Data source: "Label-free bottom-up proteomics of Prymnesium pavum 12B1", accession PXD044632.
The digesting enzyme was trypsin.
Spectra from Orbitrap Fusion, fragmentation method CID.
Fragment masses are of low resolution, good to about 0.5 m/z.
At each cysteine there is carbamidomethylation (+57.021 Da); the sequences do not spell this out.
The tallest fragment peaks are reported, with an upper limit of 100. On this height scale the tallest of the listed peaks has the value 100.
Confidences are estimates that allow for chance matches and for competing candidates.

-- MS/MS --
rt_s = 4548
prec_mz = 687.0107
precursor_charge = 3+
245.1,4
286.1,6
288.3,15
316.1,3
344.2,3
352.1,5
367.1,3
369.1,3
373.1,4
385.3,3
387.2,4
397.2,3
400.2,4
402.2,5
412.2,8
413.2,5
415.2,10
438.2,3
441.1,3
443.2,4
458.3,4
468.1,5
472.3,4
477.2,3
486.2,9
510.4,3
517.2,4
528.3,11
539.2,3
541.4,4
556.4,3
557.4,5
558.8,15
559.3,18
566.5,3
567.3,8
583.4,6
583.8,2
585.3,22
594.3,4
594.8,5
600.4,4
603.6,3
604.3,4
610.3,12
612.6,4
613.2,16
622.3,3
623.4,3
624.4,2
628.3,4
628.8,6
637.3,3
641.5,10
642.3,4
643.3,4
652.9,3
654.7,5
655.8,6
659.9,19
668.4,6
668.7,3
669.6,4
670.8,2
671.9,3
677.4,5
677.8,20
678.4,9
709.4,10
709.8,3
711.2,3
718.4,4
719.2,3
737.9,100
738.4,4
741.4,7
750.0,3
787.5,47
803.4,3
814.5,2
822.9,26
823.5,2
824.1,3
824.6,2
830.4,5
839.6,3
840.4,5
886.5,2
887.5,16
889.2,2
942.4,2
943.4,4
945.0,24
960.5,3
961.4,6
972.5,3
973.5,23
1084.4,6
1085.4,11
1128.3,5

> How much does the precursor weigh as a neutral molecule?
A neutral mass of 2058.010 Da follows from (m/z − 1.00728) × 3.

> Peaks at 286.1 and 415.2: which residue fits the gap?
The step is 129.1; glutamate (E) has residue mass 129.0 and matches it.

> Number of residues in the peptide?
The peptide is 19 residues long.

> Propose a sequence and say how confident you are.
LGDEAVGVVSTEEEREALR
ID confidence: very strong, 99%

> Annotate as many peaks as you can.
286.1 b3, 288.3 y2, 397.2 b4-H2O, 415.2 b4, 486.2 b5, 585.3 b6, 610.3 y10^2, 659.9 y11^2, 709.4 y12^2, 737.9 y13^2, 741.4 b8, 787.5 y14^2, 822.9 y15^2, 887.5 y16^2, 945.0 y17^2, 973.5 y18^2